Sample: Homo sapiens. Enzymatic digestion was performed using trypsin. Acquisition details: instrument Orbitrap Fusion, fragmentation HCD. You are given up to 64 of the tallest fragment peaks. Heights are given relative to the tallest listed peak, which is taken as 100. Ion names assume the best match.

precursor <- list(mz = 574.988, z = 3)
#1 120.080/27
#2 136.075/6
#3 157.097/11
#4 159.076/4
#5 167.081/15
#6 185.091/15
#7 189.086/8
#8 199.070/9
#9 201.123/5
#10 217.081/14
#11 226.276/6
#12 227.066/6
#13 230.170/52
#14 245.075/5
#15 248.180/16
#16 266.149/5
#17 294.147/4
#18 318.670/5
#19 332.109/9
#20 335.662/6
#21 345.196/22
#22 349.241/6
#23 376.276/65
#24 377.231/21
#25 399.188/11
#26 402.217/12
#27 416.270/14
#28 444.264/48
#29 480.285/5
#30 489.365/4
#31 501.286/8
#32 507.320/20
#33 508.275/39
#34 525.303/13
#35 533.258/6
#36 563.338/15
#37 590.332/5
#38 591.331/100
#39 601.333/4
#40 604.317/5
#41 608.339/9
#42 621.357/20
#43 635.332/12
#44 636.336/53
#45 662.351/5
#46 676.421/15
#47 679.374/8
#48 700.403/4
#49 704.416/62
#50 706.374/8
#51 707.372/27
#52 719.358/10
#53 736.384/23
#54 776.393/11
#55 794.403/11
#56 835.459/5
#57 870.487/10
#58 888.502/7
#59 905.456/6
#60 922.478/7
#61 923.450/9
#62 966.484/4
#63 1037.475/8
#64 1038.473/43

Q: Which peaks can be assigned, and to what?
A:
y1: 376.28
y2: 507.32
y3: 621.36
y4: 736.38
y5: 835.46
y6: 922.48
b1: 345.20
b2: 444.26
b3: 591.33
b4: 704.42
b6: 888.50
y4-17: 719.36
y6-17: 905.46
b6-18: 870.49
a2: 416.27
a3: 563.34
a4: 676.42
PS-28 internal: 157.10
PS-18 internal: 167.08
PS internal: 185.09
PSVD internal: 399.19
immonium F: 120.08
tag ion: 230.17

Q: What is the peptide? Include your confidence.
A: (+229.16)-DVFLPSVDNMK(+229.16)
Certainty: 0.99